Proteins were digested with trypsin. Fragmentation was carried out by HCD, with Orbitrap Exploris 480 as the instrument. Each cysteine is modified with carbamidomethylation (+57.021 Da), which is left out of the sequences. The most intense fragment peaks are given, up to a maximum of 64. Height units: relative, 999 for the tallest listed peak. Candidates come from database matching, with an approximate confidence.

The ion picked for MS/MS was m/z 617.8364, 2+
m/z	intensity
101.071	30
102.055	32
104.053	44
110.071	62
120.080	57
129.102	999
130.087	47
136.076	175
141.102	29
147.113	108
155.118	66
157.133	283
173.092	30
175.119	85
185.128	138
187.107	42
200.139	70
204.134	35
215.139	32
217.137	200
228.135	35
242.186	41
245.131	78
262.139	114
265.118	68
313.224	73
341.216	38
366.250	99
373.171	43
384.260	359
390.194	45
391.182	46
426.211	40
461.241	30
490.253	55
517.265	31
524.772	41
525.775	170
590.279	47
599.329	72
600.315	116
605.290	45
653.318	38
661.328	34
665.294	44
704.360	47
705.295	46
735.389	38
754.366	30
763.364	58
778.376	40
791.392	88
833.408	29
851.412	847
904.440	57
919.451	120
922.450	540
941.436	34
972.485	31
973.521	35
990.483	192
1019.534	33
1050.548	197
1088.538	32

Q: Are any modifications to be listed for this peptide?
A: No, none to report.

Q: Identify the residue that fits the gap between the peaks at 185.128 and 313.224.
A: Spacing 128.096 -> lysine (K), residue mass 128.095.

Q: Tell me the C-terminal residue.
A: It is lysine (K).

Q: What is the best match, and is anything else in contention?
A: ALKAPTYVEDK
Conf.: 0.99

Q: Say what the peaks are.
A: 129.102 y1-H2O | 851.412 y7 | 922.450 y8 | 384.260 b4 | 157.133 a2 | 1050.548 y9 | 136.076 immonium Y | 525.775 y9 2+ | 185.128 b2 | 262.139 y2 | 147.113 y1 | 366.250 b4-H2O | 313.224 b3 | 200.139 internal-KA | 265.118 internal-TY | 904.440 y8-H2O | 490.253 y4 | 130.087 y1-NH3 | 590.279 internal-PTYVE | 391.182 y3 | 373.171 y3-H2O | 242.186 internal-LK | 426.211 y7 2+ | 653.318 y5 | 973.521 b9 | 102.055 immonium E | 517.265 y9-NH3 2+ | 754.366 y6 | 461.241 internal-PTYV | 833.408 y7-H2O

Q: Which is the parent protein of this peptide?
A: Large ribosomal subunit protein bL32 (rpmF, Q1MAD1, Rhizobium johnstonii), residues 21 to 31.

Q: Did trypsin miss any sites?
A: Yes; the enzyme missed 1, after K3.